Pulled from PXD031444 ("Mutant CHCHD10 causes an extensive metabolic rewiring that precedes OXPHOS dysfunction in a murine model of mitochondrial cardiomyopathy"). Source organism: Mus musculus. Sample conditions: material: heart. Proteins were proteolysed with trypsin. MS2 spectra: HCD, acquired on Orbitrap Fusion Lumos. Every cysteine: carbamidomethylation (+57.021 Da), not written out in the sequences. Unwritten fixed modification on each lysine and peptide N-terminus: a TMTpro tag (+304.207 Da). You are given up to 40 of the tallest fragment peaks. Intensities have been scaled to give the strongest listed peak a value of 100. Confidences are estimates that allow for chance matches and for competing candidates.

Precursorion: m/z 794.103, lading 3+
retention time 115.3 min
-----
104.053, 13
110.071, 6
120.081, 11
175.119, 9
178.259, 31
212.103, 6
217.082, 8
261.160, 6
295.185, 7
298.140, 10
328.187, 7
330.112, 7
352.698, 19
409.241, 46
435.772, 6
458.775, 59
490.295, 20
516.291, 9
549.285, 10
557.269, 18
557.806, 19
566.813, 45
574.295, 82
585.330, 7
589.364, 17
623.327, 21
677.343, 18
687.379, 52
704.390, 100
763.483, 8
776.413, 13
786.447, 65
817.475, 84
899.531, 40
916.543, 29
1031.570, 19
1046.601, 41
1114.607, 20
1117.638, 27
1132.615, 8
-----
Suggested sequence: GQVDLVDTMAFLVIPNSTR
Reliability: 99%
PTMs: only the fixed ones; Calculated mass: 2379.2793 Da; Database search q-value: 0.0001; Taxon: Mus musculus; Stretches of unproven order: G1-Q2, P15-T18
Annotated peaks:
104.053	imm M
120.081	imm F
175.119	y1
212.103	int. PN
217.082	int. DT
261.160	int. FL
328.187	int. VDL
490.295	b2
557.269	y5-NH3
574.295	y5
589.364	b3
687.379	y6
704.390	b4
786.447	y7
817.475	b5
899.531	y8
916.543	b6
1031.570	b7
1046.601	y9
1114.607	b8-H2O
1117.638	y10
1132.615	b8